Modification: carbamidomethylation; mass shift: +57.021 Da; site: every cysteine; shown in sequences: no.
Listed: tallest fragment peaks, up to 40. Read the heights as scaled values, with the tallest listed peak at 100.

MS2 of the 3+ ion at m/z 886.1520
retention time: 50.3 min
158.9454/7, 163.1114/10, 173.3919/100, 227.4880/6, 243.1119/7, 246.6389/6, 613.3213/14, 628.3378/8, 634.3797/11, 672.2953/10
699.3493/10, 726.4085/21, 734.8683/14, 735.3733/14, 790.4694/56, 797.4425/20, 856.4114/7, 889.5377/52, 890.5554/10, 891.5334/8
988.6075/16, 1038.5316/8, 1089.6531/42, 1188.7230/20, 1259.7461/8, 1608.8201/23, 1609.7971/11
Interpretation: VAEALELADSGVNQAVTVVGVATTLTK
Assignment confidence: probable
Molecular formula: C115H198N30O41 | Theoretical neutral mass: 2655.4331 Da | Share of listed intensity explained: 50% | Bond coverage: 9 of 26 | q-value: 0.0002 | Species: Ferrimicrobium acidiphilum | Precursor neutral mass: 2655.434 Da | Order not shown by the fragments: V1-E6, D9-A15, G20-V21, A22-K27
Identified fragments: {"y6": 634.3797, "y8": 790.4694, "y9": 889.5377, "y10": 988.6075, "y11": 1089.6531, "y12": 1188.7230, "b6": 613.3213, "b7": 726.4085, "b8": 797.4425, "internal-NQ": 243.1119}

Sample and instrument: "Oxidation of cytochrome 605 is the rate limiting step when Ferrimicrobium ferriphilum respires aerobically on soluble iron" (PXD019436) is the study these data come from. The sample originates from Ferrimicrobium acidiphilum DSM 19497. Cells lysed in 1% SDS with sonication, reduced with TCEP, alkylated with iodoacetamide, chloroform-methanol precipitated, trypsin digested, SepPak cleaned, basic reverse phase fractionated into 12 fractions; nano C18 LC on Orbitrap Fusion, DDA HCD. Conditions of this sample: run type: fraction series; strain: DSM 19497; material: cells; fraction: basic reverse phase fraction 03. Digestion protease: trypsin. These are HCD spectra acquired on Orbitrap Fusion.